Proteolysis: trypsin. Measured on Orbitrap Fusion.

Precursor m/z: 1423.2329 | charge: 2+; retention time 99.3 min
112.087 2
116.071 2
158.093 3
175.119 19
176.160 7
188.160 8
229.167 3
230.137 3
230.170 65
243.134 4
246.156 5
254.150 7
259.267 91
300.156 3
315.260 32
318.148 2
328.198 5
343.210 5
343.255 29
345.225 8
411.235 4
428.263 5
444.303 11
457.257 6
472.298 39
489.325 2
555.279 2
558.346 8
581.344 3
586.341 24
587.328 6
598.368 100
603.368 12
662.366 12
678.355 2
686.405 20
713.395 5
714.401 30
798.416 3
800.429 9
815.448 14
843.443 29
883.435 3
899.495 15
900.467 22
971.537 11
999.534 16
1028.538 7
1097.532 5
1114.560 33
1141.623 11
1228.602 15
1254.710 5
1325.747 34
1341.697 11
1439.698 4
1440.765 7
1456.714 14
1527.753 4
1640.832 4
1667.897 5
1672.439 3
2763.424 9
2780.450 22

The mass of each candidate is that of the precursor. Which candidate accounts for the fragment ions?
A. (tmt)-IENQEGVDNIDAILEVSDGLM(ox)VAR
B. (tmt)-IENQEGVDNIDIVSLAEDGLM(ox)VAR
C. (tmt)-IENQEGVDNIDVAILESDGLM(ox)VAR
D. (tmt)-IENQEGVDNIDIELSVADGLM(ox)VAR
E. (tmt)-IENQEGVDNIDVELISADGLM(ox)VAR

A

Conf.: 99%
Fragment assignments: R-NH3 immonium (112.087); y1-NH3 (158.093); y1 (175.119); tag ion (230.170); LE internal (243.134); y2 (246.156); IDA internal (300.156); a1 (315.260); GLM(ox) internal (318.148); y3-NH3 (328.198); b1 (343.255); y3 (345.225); y4-CH4SO (428.263); a2 (444.303); b2 (472.298); a3 (558.346); b3 (586.341); y6-CH4SO (598.368); y6 (662.366); a4 (686.405); y7-CH4SO (713.395); b4 (714.401); y15-H2O(2+) (800.429); a5 (815.448); b5 (843.443); b6-NH3 (883.435); y9-CH4SO (899.495); b6 (900.467); a7 (971.537); b7 (999.534); y10-CH4SO (1028.538); b8-NH3 (1097.532); b8 (1114.560); y11-CH4SO (1141.623); b9 (1228.602); y12-CH4SO (1254.710); y13-CH4SO (1325.747); b10 (1341.697); b11-NH3 (1439.698); y14-CH4SO (1440.765); b11 (1456.714); b12 (1527.753); b13 (1640.832); y16-CH4SO (1667.897)